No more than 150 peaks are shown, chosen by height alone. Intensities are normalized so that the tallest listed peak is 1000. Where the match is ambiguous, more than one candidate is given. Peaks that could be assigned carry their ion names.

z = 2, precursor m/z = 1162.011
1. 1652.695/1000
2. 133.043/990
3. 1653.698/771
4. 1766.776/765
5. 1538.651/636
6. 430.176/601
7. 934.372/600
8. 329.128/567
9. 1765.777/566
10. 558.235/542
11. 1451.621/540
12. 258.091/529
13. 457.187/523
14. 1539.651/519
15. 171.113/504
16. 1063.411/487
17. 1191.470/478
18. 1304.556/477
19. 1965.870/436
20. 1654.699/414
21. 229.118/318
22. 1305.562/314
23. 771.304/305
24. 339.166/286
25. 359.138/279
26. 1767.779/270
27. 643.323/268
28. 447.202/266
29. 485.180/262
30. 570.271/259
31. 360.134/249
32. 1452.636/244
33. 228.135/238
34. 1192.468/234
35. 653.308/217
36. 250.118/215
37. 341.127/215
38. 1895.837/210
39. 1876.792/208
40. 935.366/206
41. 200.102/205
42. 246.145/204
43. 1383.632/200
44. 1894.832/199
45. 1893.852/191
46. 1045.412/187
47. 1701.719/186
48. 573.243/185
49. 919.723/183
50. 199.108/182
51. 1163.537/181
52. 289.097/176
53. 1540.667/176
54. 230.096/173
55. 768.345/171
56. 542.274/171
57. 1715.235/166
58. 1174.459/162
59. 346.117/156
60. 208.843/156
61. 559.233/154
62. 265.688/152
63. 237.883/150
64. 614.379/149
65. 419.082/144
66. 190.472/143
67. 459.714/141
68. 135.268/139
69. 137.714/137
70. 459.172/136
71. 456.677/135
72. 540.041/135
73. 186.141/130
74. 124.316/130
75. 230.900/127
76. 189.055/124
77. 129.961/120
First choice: unassigned

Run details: For digestion, trypsin was used. Instrument of acquisition: Q Exactive.